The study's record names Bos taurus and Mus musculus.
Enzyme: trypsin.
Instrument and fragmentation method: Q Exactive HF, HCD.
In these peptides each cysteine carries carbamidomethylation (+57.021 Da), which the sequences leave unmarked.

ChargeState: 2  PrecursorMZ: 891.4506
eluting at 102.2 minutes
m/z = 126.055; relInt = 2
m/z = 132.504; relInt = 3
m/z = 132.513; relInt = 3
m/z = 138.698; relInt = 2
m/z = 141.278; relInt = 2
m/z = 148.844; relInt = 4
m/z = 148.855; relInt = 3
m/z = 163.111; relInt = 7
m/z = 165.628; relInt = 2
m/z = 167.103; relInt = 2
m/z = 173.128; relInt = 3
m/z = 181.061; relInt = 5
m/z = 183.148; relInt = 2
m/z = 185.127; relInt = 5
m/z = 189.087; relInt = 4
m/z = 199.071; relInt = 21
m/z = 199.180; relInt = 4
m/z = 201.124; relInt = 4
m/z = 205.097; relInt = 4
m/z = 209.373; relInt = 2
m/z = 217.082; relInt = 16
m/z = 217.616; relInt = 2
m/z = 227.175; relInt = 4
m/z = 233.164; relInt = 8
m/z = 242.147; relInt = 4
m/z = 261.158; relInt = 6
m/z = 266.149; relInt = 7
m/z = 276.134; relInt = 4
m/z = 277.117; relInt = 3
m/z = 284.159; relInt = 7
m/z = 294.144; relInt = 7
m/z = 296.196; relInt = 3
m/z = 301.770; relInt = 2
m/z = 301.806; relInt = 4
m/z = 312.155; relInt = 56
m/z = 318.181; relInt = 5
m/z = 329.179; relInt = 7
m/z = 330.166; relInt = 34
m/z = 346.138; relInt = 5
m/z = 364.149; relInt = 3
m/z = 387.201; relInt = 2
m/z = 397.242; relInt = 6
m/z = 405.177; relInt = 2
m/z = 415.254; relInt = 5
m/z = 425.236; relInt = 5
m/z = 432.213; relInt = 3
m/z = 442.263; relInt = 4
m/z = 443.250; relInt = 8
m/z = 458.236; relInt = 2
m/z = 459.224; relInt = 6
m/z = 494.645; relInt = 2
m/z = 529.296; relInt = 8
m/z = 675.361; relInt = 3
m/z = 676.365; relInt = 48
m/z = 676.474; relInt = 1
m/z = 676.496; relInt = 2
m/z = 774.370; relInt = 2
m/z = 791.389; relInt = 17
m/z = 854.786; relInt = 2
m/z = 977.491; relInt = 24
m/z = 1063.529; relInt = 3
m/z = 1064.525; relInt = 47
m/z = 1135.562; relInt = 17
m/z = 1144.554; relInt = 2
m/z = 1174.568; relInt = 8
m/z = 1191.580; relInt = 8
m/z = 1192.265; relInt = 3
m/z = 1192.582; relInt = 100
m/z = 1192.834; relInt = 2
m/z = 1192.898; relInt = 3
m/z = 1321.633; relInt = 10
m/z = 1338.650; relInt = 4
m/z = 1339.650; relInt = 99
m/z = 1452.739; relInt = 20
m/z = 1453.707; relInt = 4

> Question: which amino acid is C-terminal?
Arginine, symbol R.

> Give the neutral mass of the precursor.
With 1.00728 as the proton mass, (m/z − 1.00728) × 2 = 1780.887 Da.

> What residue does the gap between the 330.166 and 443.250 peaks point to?
The residue matching the gap of 113.084 is leucine or isoleucine (L/I), residue mass 113.084.

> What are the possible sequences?
ESIIFGASSVDFSLSGR(+10)
Confidence: almost certain, 99%
Other candidates: none close

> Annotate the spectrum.
ion	m/z
y12	1192.582
y13	1339.650
b3-H2O	312.155
y6	676.365
y10	1064.525
b3	330.166
y9	977.491
b2-H2O	199.071
y14	1452.739
y7	791.389
y11	1135.562
b2	217.082
y13-H2O	1321.633
b4	443.250
y5	529.296
int IF-CO	233.164
y12-H2O	1174.568
y3	329.179
int IF	261.158
b4-H2O	425.236
y1	185.127
a4	415.254
int IFG	318.181
y4	442.263
int II-CO	199.180
int FG	205.097
int SI	201.124
int FGA	276.134
int II	227.175
a2	189.087
b14	1453.707
y2	242.147
int SI-CO	173.128
y7-NH3	774.370

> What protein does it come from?
Guanine nucleotide-binding protein subunit beta-5 (Gnb5, P62881, Mus musculus), residues 322 to 338; the same sequence is also encoded elsewhere (other genes: 1).